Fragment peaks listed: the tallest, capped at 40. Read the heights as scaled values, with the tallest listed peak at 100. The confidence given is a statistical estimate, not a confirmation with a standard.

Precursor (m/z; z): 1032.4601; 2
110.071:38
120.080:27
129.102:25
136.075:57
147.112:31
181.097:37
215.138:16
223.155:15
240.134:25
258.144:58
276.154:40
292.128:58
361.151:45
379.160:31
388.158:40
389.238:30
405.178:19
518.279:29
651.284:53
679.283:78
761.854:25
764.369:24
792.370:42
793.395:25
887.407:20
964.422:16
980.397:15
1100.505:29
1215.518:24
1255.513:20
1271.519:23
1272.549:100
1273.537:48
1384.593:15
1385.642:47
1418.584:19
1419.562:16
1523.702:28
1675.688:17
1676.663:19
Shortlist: {"YQSYHIGDFC[Carbamidomethyl]FQEIEK": "near certain"}
Modifications: carbamidomethylation on C10
Formula: C94H130N22O29S
Calculated monoisotopic mass: 2062.9095 Da
Precursor error: -1.9 ppm
Share of listed intensity explained: 81%
Backbone bonds with an ion: 13 of 15
Precursor neutral mass: 2062.906 Da
Assigned peaks:
110.07	immonium H
120.08	immonium F
129.10	y1-18
136.08	immonium Y
147.11	y1
258.14	y2-18
276.15	y2
292.13	b2
361.15	b3-18
379.16	b3
388.16	SYH internal
389.24	y3
405.18	FQE internal
518.28	y4
651.28	a5
679.28	b5
761.85	y12(2+)
764.37	a6
792.37	b6
793.40	y6
964.42	b8
1100.51	y8
1215.52	y9
1255.51	y10-17
1271.52	b10
1272.55	y10
1385.64	y11
1418.58	b11
1675.69	b13

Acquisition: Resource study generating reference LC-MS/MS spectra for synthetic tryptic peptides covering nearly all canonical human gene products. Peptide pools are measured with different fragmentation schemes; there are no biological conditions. Fragmentation was carried out by HCD. These are synthetic peptides, not a digest.